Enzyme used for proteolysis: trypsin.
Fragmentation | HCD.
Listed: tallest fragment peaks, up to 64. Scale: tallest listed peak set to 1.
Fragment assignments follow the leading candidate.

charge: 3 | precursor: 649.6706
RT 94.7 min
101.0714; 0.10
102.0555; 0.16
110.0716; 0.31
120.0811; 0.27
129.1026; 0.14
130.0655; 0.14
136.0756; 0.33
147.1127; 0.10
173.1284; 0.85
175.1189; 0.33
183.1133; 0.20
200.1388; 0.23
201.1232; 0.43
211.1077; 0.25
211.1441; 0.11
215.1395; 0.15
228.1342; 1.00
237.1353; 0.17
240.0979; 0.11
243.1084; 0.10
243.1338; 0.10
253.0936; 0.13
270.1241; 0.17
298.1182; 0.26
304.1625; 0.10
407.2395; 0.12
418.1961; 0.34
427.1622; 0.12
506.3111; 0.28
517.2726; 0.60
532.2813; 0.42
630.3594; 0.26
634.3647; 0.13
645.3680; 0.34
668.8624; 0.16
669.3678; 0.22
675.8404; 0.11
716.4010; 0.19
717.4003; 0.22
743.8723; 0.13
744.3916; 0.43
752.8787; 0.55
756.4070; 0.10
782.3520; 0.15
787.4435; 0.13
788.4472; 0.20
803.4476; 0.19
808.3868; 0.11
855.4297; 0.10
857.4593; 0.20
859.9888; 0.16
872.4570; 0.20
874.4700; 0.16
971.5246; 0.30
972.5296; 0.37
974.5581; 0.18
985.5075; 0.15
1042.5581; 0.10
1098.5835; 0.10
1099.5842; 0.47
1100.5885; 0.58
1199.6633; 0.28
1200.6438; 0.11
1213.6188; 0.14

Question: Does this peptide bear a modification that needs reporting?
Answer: No modifications to list.

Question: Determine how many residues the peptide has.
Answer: It has 17 residues.

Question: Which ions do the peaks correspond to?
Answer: 175.1189 -> y(1), 506.3111 -> y(4), 669.3678 -> y(5), 756.4070 -> y(6), 857.4593 -> y(7), 985.5075 -> y(8), 1098.5835 -> y(9), 1213.6188 -> y(10), 675.8404 -> y(11)(2+), 752.8787 -> y(13)(2+), 201.1232 -> b(2), 743.8723 -> y(13)-18(2+), 808.3868 -> y(14)-18(2+), 183.1133 -> b(2)-18, 173.1284 -> a(2), 101.0714 -> immonium Q, 102.0555 -> immonium E, 110.0716 -> immonium H, 120.0811 -> immonium F, 136.0756 -> immonium Y

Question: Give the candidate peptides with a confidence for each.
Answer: SIIEPGHDLQTSYAFIR [almost certain]

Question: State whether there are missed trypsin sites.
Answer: None.

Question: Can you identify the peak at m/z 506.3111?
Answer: The signal at m/z 506.3111 is annotated y(4): the last 4 residues (AFIR), charge 1+.

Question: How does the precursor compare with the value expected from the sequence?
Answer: Referenced to the computed m/z of 649.6705, the error is +0.1 ppm.